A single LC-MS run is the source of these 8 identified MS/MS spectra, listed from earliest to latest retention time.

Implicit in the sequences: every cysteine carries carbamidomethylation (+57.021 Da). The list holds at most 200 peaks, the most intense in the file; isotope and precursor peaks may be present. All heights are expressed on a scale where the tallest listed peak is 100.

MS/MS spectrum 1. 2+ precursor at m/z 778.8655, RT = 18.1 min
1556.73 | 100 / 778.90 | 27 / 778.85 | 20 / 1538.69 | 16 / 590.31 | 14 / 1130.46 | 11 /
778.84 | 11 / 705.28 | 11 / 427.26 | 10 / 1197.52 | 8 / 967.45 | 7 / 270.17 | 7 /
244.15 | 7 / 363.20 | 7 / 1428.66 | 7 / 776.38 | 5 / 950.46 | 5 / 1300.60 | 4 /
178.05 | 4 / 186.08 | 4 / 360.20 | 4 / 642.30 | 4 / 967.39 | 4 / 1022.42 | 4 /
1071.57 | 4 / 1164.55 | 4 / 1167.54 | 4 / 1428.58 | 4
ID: KGAGIYYVDDDGQR
Estimated confidence: firm, 99%
Chemical formula: C67H101N19O24
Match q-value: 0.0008
Taxon: Opisthorchis viverrini
Order not shown by the fragments: G2-A3, G4-I5, Y7-V8, G12-R14
Fragment ions: y(3) = 360.20, b(5) = 427.26, b(6) = 590.31, y(11)-NH3²⁺ = 642.30, y(6) = 705.28, b(9)-NH3 = 950.46, y(8) = 967.39, b(9) = 967.45, y(9) = 1130.46, b(11) = 1197.52, y(11) = 1300.60, y(13) = 1428.66, precursor = 1556.73

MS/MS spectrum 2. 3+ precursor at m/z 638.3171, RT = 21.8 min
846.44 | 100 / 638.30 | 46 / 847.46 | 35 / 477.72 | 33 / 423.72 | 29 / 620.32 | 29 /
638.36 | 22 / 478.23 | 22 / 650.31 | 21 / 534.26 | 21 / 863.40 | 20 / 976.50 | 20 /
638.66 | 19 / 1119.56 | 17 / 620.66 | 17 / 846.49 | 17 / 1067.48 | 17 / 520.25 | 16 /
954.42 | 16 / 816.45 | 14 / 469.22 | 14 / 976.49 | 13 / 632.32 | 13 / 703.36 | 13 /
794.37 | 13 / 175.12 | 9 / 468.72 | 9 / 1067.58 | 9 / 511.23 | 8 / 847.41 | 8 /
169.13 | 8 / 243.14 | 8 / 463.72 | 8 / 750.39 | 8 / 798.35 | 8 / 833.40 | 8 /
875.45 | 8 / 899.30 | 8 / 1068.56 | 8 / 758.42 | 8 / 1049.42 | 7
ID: YAHLHTACIPVTECLK
Estimated confidence: good, 90%
Chemical formula: C84H133N23O24S2
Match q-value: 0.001
Order not shown by the fragments: A2-L4, H5-A7, P10-V11, T12-K16
Fragment ions: b(4)²⁺ = 243.14, y(7)²⁺ = 423.72, b(8)-H2O²⁺ = 468.72, b(8)²⁺ = 477.72, b(9)²⁺ = 534.26, b(11)²⁺ = 632.32, y(5) = 650.31, b(7) = 794.37, y(7) = 846.44, y(15)²⁺ = 875.45, b(8) = 954.42, b(9) = 1067.48, y(9) = 1119.56

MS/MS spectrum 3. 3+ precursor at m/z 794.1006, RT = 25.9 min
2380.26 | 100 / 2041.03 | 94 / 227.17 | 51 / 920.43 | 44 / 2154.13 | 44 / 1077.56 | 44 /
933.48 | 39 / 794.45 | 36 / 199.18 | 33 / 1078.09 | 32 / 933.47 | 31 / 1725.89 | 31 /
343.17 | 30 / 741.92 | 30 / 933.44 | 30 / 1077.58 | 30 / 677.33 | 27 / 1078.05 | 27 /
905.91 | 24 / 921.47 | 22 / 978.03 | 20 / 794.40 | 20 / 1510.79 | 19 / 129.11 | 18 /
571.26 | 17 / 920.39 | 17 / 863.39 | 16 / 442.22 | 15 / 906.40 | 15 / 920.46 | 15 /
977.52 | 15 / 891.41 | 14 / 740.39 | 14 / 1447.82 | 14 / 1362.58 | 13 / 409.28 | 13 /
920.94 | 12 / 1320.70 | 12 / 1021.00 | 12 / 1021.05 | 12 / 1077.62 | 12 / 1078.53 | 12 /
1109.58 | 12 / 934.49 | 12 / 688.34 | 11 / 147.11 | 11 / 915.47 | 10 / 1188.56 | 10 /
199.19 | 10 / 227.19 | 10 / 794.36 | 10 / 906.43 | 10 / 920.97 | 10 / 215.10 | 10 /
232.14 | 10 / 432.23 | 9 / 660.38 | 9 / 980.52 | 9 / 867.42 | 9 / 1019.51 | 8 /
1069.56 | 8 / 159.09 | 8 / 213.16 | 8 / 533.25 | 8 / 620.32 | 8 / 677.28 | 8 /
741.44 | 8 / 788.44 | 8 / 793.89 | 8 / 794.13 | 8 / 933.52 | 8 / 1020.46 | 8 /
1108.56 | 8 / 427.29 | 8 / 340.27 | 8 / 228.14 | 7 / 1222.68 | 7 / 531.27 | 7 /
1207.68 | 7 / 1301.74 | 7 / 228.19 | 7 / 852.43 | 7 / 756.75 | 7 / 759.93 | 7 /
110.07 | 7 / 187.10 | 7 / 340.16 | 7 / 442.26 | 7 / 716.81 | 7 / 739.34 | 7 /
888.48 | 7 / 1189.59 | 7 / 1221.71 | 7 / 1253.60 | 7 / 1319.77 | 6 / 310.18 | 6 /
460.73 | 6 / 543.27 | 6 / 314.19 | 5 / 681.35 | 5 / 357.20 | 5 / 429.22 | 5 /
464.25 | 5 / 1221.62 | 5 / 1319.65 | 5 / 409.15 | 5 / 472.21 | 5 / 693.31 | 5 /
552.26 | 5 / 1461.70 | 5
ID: LLLSLDNTHAQIKPPAGSDVYK
Estimated confidence: good, 90%
Chemical formula: C107H174N28O33
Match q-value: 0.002
Taxon: Opisthorchis viverrini
Order not shown by the fragments: L5-D6, N7-T8, H9-I12, A16-V20
Fragment ions: imm(H) = 110.07, y(1)-H2O = 129.11, y(1) = 147.11, a(2) = 199.18, b(2) = 227.17, y(2) = 310.18, b(3) = 340.27, b(4)-H2O = 409.28, b(4) = 427.29, y(10)²⁺ = 531.27, b(12)²⁺ = 660.38, y(7) = 739.34, precursor-NH3³⁺ = 788.44, y(9)-H2O = 915.47, b(18)-NH3²⁺ = 920.46, b(18)-NH3²⁺ isotope = 920.97, b(18)-NH3²⁺ 2nd isotope = 921.47, y(9) = 933.47, y(9) isotope = 934.49, y(18)²⁺ = 977.52, b(19)-NH3²⁺ = 978.03, y(19)²⁺ = 1021.00, y(20)²⁺ = 1077.56, y(20)²⁺ isotope = 1078.05, b(21)-H2O²⁺ = 1108.56, b(11)-NH3 = 1189.59, b(12)-H2O = 1301.74, b(12) = 1319.77, b(13) = 1447.82, y(14) = 1510.79, y(16) = 1725.89, y(19) = 2041.03, y(20) = 2154.13, precursor = 2380.26

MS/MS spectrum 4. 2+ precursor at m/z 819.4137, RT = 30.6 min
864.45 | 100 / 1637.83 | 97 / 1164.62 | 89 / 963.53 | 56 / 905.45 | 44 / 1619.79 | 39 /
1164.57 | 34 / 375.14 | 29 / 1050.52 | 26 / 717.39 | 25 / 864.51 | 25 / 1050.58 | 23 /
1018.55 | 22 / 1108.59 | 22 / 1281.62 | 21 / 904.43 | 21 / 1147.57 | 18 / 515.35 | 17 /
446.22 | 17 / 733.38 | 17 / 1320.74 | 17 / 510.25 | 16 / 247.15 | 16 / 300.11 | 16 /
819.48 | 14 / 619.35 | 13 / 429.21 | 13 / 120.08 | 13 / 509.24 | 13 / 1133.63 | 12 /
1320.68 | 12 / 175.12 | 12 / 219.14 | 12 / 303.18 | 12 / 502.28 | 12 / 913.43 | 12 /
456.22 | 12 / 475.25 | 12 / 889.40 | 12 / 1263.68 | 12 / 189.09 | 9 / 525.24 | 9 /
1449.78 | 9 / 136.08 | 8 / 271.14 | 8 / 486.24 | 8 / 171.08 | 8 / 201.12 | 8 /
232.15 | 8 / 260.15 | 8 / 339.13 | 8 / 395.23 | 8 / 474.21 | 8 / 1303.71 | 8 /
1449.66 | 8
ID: TSEGVNSVFSDLVQR
Estimated confidence: firm, 99%
Chemical formula: C69H112N20O26
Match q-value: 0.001
Taxon: Opisthorchis viverrini
Order not shown by the fragments: T1-S2, S10-D11, L12-V13
Fragment ions: imm(F) = 120.08, b(2)-H2O = 171.08, y(1) = 175.12, b(2) = 189.09, internal VF = 247.15, internal GVN = 271.14, b(3)-H2O = 300.11, y(2) = 303.18, b(4) = 375.14, a(5) = 446.22, b(5)-H2O = 456.22, b(5) = 474.21, y(4) = 515.35, y(6) = 717.39, y(7) = 864.45, b(9)-NH3 = 904.43, y(8) = 963.53, y(9) = 1050.58, y(10)-NH3 = 1147.57, y(10) = 1164.62, y(11) = 1263.68, y(12)-NH3 = 1303.71, y(12) = 1320.68, y(13) = 1449.78, precursor = 1637.83

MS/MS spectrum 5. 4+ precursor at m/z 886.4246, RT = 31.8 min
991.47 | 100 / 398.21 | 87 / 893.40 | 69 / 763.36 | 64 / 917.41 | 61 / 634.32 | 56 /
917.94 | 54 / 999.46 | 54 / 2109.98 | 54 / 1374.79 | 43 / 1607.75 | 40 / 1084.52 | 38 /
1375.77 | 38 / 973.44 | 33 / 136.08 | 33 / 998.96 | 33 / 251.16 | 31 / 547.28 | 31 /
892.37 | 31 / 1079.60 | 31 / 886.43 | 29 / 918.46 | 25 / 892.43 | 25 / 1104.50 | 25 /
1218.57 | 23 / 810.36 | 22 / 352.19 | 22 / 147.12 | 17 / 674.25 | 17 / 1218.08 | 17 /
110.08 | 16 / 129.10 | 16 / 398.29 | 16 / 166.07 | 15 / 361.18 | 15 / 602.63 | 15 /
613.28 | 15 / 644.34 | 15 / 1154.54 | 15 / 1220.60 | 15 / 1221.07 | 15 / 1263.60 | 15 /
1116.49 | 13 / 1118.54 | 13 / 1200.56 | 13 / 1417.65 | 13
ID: TLHCTPIASLDHFNPEYLGSANLVEESEATAR
Estimated confidence: good, 90%
Chemical formula: C153H236N42O53S
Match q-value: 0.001
Order not shown by the fragments: T1-H3, C4-T5, P6-N14, P15-E16, G19-L23, E28-R32
Fragment ions: imm(Y) = 136.08, b(3) = 352.19, y(5) = 547.28, b(5) = 613.28, y(6) = 634.32, y(7) = 763.36, precursor⁴⁺ = 886.43, y(8) = 892.43, b(16)²⁺ = 917.41, y(9)-H2O = 973.44, y(9) = 991.47, b(17)²⁺ = 998.96, b(27)³⁺ = 999.46, b(20)-H2O²⁺ = 1118.54, b(21)-NH3²⁺ = 1154.54, y(11)-H2O = 1200.56, b(14) = 1607.75, b(18) = 2109.98

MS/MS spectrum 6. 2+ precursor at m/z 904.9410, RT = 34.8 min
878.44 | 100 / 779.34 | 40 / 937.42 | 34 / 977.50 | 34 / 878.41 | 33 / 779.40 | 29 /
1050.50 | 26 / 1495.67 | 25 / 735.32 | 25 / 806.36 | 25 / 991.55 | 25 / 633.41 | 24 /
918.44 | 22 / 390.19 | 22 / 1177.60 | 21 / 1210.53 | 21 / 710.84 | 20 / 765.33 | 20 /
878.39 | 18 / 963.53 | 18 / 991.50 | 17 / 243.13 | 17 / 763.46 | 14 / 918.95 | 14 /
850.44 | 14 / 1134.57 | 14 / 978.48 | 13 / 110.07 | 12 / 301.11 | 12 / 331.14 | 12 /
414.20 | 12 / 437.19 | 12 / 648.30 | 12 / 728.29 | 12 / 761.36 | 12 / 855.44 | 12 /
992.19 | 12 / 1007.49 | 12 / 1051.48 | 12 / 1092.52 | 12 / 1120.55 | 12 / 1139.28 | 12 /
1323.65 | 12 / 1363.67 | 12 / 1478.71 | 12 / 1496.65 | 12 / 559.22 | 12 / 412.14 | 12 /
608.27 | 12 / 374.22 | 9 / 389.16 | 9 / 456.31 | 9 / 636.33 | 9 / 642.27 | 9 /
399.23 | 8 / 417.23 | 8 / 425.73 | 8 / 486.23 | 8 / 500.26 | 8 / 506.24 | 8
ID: VTLGDLCLMASMENVR
Estimated confidence: good, 90%
Chemical formula: C74H129N21O25S3
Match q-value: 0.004
Order not shown by the fragments: V1-L3, G4-D5, M12-R16
Fragment ions: y(4)-NH3 = 500.26, y(5) = 648.30, y(12)-H2O²⁺ = 710.84, y(6) = 735.32, y(7) = 806.36, y(8) = 937.42, y(9) = 1050.50, y(10) = 1210.53, y(11) = 1323.65, y(13) = 1495.67, y(13) isotope = 1496.65

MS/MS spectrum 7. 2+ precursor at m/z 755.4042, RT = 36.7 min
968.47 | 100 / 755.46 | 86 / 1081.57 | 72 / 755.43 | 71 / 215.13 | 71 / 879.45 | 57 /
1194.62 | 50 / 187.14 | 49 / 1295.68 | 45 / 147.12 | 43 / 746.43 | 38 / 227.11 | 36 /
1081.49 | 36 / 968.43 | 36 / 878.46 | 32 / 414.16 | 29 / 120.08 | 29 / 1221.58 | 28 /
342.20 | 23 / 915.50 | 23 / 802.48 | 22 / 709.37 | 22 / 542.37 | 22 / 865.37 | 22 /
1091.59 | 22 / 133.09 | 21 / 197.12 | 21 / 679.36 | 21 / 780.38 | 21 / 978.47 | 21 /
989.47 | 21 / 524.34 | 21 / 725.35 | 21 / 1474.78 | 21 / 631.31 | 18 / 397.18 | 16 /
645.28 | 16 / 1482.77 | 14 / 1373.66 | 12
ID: LTTLLDELTEAYK
Estimated confidence: good, 90%
Chemical formula: C68H112N14O24
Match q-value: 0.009
Order not shown by the fragments: L1-T2, D6-Y12
Fragment ions: y(1) = 147.12, a(2) = 187.14, b(2)-H2O = 197.12, b(2) = 215.13, internal LLD = 342.20, b(5)-H2O = 524.34, b(5) = 542.37, precursor-H2O²⁺ = 746.43, y(8) = 968.47, y(9) = 1081.57, y(10) = 1194.62, y(11) = 1295.68

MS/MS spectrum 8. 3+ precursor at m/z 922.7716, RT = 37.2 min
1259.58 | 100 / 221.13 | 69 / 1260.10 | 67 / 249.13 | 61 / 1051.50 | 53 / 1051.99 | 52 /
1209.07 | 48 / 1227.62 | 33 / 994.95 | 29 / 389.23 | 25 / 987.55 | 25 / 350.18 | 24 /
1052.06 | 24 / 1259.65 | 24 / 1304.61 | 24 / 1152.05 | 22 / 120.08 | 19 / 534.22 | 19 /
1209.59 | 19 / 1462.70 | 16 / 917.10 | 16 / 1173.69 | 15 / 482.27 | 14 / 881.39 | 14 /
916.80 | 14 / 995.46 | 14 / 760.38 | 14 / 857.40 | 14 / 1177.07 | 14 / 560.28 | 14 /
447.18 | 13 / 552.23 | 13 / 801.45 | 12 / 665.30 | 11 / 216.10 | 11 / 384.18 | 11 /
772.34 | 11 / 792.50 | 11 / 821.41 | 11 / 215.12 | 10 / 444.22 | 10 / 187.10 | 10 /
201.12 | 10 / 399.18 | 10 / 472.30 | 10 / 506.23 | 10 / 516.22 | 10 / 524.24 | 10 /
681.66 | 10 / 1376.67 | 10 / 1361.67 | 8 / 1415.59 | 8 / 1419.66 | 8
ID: TFTDSILEM(+15.99)LHSASDDGELEAVLEK
Estimated confidence: good, 90%
Chemical formula: C118H188N28O46S
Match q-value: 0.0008
Taxon: Opisthorchis viverrini
Order not shown by the fragments: T1-F2, D4-S5, E8-H11, S12-A13, S14-D16, G17-E18, L19-V22, L23-K25
Fragment ions: imm(F) = 120.08, internal SI = 201.12, a(2) = 221.13, b(2) = 249.13, b(3) = 350.18, y(3) = 389.23, b(4)-H2O = 447.18, a(5) = 524.24, b(5)-H2O = 534.22, b(5) = 552.23, b(6) = 665.30, b(7)-H2O = 760.38, y(7) = 801.45, b(16)-H2O²⁺ = 881.39, precursor-H2O³⁺ = 916.80, precursor-NH3³⁺ = 917.10, y(9) = 987.55, y(18)²⁺ = 994.95, y(18)²⁺ isotope = 995.46, y(19)²⁺ = 1051.50, y(19)²⁺ isotope = 1051.99, y(22)-CH4SO²⁺ = 1177.07, y(22)²⁺ = 1209.07, y(22)²⁺ isotope = 1209.59, y(23)²⁺ = 1259.58, y(23)²⁺ isotope = 1260.10, b(11) = 1304.61, b(13) = 1462.70

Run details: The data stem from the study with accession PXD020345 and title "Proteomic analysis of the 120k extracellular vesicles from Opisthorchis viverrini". The sample comes from Opisthorchis viverrini. The sample: material: 120k extracellular vesicles from adult worm excretory/secretory products; medium: RPMI 1640 with 1% glucose; extract: intravesicular cargo proteins (sonication release); fraction: gel slice 5. Protease: trypsin. Spectrometer: TripleTOF 6600.